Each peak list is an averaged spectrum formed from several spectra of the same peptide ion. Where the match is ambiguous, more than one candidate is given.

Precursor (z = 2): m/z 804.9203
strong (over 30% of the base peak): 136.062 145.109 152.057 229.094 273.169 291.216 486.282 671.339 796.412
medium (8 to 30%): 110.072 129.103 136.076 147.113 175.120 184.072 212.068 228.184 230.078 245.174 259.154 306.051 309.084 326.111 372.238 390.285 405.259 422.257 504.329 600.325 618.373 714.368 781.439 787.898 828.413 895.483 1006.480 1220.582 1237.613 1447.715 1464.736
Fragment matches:
291.216  y(1)
273.169  b(1)
145.109  cleaved tag
796.412  prec-NH3²⁺
229.094  internal NN
486.282  b(3)
372.238  b(2)
600.325  b(4)
714.368  b(5)
390.285  y(2)
618.373  y(4)
828.413  b(6)
136.076  imm(Y)
504.329  y(3)
245.174  a(1)
1237.613  y(9)
781.439  y(5)
895.483  y(6)
1220.582  y(9)-NH3
Possible identities:
1) [iTRAQ4plex]-QVNNNNYNNVK[iTRAQ4plex] (prob. 99%)
PTMs: an iTRAQ 4-plex tag on the N-terminus and an iTRAQ 4-plex tag on K11
Formula: C62[13C]6H109N21[15N]2O22
Calculated mass: 1607.8260 Da
Matched intensity: 60%
Cleavages seen: 10 of 10
Order not shown by the fragments: none

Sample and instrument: The specimen is from Plasmodium falciparum. The fragments were produced by HCD.